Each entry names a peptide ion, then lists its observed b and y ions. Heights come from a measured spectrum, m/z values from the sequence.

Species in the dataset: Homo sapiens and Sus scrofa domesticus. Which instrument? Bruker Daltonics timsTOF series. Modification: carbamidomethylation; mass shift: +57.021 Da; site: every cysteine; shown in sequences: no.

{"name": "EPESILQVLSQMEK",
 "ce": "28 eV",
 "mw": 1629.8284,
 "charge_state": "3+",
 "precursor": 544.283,
 "ms2": [[407.196, 52, "y3"], [556.261, 49, "b5"], [622.286, 57, "y5"], [669.345, 100, "b6"], [735.371, 40, "y6"], [797.404, 51, "b7"], [834.439, 67, "y7"], [896.472, 47, "b8"]]}

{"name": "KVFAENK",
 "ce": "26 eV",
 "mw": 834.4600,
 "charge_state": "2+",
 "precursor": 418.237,
 "ms2": [[390.198, 52, "y3"], [446.276, 62, "b4"], [461.235, 22, "y4"], [575.319, 53, "b5"], [608.304, 100, "y5"], [689.362, 29, "b6"], [707.372, 66, "y6"]]}

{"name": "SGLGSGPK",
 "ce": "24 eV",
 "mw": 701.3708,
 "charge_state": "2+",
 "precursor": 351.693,
 "ms2": [[244.166, 13, "y2"], [301.187, 19, "y3"], [388.219, 27, "y4"], [445.241, 100, "y5"], [558.325, 62, "y6"], [615.346, 38, "y7"]]}